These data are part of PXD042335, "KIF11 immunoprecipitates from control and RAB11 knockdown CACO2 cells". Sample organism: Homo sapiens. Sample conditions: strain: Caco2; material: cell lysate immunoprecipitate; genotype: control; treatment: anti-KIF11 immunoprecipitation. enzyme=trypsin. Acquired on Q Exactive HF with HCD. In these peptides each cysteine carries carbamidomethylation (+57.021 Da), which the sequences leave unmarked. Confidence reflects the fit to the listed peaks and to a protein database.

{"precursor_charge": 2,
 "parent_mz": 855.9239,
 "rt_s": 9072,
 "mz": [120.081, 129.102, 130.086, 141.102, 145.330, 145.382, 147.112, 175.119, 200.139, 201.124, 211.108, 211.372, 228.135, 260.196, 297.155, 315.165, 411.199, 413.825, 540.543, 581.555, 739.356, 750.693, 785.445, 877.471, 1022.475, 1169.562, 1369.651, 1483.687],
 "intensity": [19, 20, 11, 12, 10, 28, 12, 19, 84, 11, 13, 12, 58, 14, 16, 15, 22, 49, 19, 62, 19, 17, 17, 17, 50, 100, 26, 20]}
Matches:
* NLNSLFNNM[+31.9898]EELIK 35%
* another sequence or form 65%
Measured neutral mass: 1709.833 Da
What each peak is: [(147.112, "y1"), (260.196, "y2"), (1022.475, "y8"), (1169.562, "y9"), (1369.651, "y11"), (1483.687, "y12"), (228.135, "b2"), (129.102, "y1-18"), (130.086, "y1-17"), (211.108, "b2-17"), (411.199, "b4-18"), (200.139, "a2"), (201.124, "internal SL"), (297.155, "internal LNS-18"), (315.165, "internal LNS"), (120.081, "F immonium")]